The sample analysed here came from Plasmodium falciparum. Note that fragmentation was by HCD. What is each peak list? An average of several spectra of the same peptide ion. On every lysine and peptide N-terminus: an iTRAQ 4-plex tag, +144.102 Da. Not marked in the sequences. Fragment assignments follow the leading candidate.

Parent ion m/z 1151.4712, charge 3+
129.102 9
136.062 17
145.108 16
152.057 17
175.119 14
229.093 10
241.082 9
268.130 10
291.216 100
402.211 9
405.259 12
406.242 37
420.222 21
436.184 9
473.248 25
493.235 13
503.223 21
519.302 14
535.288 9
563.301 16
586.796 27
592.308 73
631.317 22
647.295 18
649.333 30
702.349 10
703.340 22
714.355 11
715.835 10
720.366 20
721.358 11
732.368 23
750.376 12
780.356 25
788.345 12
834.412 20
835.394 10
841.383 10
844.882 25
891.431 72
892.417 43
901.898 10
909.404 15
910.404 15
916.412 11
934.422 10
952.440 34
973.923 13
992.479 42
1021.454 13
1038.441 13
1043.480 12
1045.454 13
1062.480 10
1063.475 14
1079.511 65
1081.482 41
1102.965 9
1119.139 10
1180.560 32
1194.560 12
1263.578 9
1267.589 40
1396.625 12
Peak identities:
m/z 291.216: y1
m/z 406.242: y2
m/z 535.288: y3
m/z 592.308: y4
m/z 720.366: y5
m/z 834.412: y6
m/z 891.431: y7
m/z 992.479: y8
m/z 1079.511: y9
m/z 1180.560: y10
m/z 1267.589: y11
m/z 1396.625: y12
m/z 420.222: b3
m/z 649.333: b6
m/z 750.376: b7
m/z 952.440: b9
m/z 1081.482: b10
m/z 1194.560: b11
m/z 702.349: y5-H2O
m/z 703.340: y5-NH3
m/z 1062.480: y9-NH3
m/z 402.211: b3-H2O
m/z 473.248: b4-H2O
m/z 631.317: b6-H2O
m/z 732.368: b7-H2O
m/z 934.422: b9-H2O
m/z 1063.475: b10-H2O
m/z 1263.578: b12-H2O
m/z 145.108: tag ion
m/z 721.358: y5 iso1
Candidate sequences:
- STSAASTSDEISGS[Phospho]EGPS[Phospho]TESTSTGNQGEDK [30%]
- STSAASTSDEIS[Phospho]GSEGPS[Phospho]TESTSTGNQGEDK [30%]
- STSAASTSDEIS[Phospho]GS[Phospho]EGPSTESTSTGNQGEDK [15%]
- STSAASTSDEISGS[Phospho]EGPST[Phospho]ESTSTGNQGEDK [5%]
Protein match: High molecular weight rhoptry protein 3 (RhopH3, Q8I395) | Protein positions: 793-823 | Protein's organism: Plasmodium falciparum